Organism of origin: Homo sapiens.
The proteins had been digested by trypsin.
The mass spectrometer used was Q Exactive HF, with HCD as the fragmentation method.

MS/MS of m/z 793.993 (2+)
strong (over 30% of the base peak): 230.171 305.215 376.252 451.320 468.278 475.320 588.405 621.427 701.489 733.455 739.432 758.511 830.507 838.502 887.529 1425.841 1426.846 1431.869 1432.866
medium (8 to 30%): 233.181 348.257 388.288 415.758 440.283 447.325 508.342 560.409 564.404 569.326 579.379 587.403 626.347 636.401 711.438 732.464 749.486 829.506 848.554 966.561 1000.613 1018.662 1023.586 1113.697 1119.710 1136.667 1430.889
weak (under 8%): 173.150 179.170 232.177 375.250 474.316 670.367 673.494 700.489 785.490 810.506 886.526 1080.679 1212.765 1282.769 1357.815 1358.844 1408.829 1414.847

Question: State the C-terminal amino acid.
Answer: The residue is lysine (K).

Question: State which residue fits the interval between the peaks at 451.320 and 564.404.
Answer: The gap amounts to 113.084; the matching residue is leucine or isoleucine (L/I) at residue mass 113.084.

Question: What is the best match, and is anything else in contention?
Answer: (tmtpro)-YTGIVQGLK(tmtpro)
Conf.: firm, 99%
Next best: none close

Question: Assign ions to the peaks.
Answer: {"305.22": "cleaved tag", "375.25": "y4++", "440.28": "a1", "451.32": "y1", "468.28": "b1", "564.40": "y2", "569.33": "b2", "621.43": "y3", "626.35": "b3", "711.44": "a4", "732.46": "y4-NH3", "739.43": "b4", "749.49": "y4", "810.51": "a5", "838.50": "b5", "848.55": "y5", "966.56": "b6", "1018.66": "y7", "1023.59": "b7", "1119.71": "y8", "1136.67": "b8"}

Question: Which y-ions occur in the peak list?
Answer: y1, y2, y3, y4, y5, y7 and y8.

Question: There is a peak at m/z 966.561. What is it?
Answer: The signal at m/z 966.561 corresponds to b6, namely the first 6 residues (YTGIVQ), charge 1+.

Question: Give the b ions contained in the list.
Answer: b1, b2, b3, b4, b5, b6, b7 and b8.